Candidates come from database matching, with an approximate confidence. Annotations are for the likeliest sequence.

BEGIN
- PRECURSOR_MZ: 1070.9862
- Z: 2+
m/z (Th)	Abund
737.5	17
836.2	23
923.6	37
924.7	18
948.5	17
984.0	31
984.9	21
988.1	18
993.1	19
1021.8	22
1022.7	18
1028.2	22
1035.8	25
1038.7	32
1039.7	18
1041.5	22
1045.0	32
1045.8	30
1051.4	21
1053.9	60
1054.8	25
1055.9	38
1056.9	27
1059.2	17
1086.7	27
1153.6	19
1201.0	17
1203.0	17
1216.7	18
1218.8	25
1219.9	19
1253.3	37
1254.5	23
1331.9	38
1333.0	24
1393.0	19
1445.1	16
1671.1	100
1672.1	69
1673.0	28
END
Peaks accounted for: 1671.1 = y14+, 1672.1 = y14+ 13C, 1055.9 = b10+, 1331.9 = y11+, 923.6 = y8+, 1038.7 = b10-NH3+, 1086.7 = y9+, 1056.9 = b10+ 13C, 1218.8 = b11+, 1333.0 = y11+ 13C, 836.2 = y14++, 1219.9 = b11+ 13C, 1039.7 = b10-NH3+ 13C, 737.5 = y7+, 1445.1 = y12+
Top candidate: SPATNPELNMYWADATMTK
Match confidence: 90%
Elemental formula: C93H141N23O31S2
Error: -1.3 ppm
Share of listed intensity explained: 46%
Bonds covered: 6 of 18

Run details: Species sampled: Selaginella moellendorffii. The sample: run type: fraction series; material: green tissue; extract: native protein extract, size exclusion chromatography; fraction: SEC fraction 23. Proteolysis was carried out with trypsin. These spectra were measured on Orbitrap Fusion Lumos. Fragment m/z values are accurate only to about 0.5.